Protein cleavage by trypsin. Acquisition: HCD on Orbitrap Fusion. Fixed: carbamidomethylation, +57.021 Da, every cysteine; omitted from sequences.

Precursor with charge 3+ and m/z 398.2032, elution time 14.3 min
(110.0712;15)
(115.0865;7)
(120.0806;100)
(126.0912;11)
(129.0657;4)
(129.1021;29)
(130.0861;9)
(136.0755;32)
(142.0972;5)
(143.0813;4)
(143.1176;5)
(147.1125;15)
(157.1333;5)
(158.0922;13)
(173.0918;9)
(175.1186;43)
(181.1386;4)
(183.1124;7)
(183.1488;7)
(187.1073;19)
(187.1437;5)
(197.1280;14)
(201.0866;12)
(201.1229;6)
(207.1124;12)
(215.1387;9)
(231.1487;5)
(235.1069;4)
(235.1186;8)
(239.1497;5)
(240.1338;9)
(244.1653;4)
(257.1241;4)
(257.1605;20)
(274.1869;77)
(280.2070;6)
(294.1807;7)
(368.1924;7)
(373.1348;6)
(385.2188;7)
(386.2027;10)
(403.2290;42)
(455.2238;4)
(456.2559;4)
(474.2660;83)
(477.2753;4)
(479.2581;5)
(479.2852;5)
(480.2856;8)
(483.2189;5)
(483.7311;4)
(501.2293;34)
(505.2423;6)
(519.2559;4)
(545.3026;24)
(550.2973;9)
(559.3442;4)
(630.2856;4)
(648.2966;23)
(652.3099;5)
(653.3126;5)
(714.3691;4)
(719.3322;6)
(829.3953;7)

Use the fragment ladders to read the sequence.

The precursor's neutral mass is 1191.588 Da, given m/z 398.2032 and charge 3+.

Series: y; read from: C-terminus; start: water plus a proton (19.018):
y1 175.1186: +156.1008 = R
y2 274.1869: +99.0683 = V
y3 403.2290: +129.0421 = E
y4 474.2660: +71.0370 = A
y5 545.3026: +71.0366 = A
Whole peptide (MH+) minus the last y ion: 647.29 = a stretch of undetermined residues

b-ion ladder, read starting at the N-terminus, from a single proton (1.007):
b2 257.1605: +256.1532 = possibly K + Q (order not shown)
b3 386.2027: +129.0422 = E
b4 501.2293: +115.0266 = D
b5 648.2966: +147.0673 = F
b6 719.3322: +71.0356 = A

Sequence with mass gaps: <256.1532>EDFAAEVR.

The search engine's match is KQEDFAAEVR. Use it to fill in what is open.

256.1532: KQ, 256.154 by calculation
Its calculated mass is 1191.588 Da, and the precursor gives 1191.588.

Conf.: 0.99
Annotated peaks:
mz,ion
120.0806,b2-H2O++
474.2660,y4
274.1869,y2
175.1186,y1
403.2290,y3
501.2293,b4
545.3026,y5
648.2966,b5
257.1605,b2
158.0922,y1-NH3
201.0866,AE internal
386.2027,b3
173.0918,AE-CO internal
240.1338,b2-NH3
385.2188,y3-H2O
115.0865,AA-CO internal
368.1924,b3-H2O
373.1348,QED internal
719.3322,b6
239.1497,b2-H2O
483.2189,b4-H2O
143.0813,AA internal
630.2856,b5-H2O
456.2559,y4-H2O